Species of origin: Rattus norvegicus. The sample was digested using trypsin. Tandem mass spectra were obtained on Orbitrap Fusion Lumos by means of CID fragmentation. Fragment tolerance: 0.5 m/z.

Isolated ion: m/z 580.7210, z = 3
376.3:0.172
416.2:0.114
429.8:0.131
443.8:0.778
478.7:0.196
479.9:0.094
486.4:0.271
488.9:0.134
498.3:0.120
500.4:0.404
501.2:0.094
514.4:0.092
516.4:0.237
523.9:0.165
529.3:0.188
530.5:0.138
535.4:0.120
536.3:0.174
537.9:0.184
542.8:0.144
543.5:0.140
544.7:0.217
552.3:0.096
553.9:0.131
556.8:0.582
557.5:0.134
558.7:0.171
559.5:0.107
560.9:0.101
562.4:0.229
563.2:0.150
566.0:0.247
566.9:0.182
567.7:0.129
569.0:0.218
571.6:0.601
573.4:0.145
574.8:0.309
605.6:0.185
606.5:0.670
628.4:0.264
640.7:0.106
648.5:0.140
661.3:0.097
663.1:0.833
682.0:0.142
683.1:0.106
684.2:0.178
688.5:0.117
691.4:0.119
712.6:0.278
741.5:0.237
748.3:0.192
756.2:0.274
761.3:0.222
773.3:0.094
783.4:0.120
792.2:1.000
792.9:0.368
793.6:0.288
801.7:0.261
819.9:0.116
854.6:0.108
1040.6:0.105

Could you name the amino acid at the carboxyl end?
Residue: arginine (R).

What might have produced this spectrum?
(tmt)-K(tmt)IGEILVLVAAR [0.99]

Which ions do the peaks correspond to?
663.1 b8(2+); 443.8 b4(2+); 606.5 b7(2+); 556.8 b6(2+); 500.4 b5(2+); 574.8 prec-18(3+); 712.6 b9(2+); 628.4 y6; 741.5 y7; 748.3 b10(2+); 529.3 y5; 416.2 y4; 854.6 y8; 1040.6 y10

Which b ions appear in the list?
b4, b5, b6, b7, b8, b9 and b10.